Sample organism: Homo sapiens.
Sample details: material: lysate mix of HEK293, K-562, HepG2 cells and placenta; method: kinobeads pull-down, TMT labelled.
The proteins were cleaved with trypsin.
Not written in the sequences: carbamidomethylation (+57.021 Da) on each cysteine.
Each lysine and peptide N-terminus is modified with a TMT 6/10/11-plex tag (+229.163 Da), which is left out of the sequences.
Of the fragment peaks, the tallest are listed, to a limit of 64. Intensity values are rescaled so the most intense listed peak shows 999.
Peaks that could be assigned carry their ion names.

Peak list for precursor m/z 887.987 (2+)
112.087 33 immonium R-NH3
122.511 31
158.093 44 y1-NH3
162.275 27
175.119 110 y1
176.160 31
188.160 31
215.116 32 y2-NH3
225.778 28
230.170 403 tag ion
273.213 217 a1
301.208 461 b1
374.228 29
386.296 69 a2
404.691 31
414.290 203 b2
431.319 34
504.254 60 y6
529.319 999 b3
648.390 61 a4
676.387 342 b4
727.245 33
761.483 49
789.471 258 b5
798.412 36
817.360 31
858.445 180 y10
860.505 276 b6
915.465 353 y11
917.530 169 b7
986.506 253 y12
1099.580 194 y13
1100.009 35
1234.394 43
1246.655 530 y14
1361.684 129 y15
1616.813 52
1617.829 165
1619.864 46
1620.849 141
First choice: ALDFLAGPGSLGGASGR (secure, 99%)
Modified residues: only the fixed ones; Cleavages seen: 9 of 16; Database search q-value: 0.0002; Organism: Homo sapiens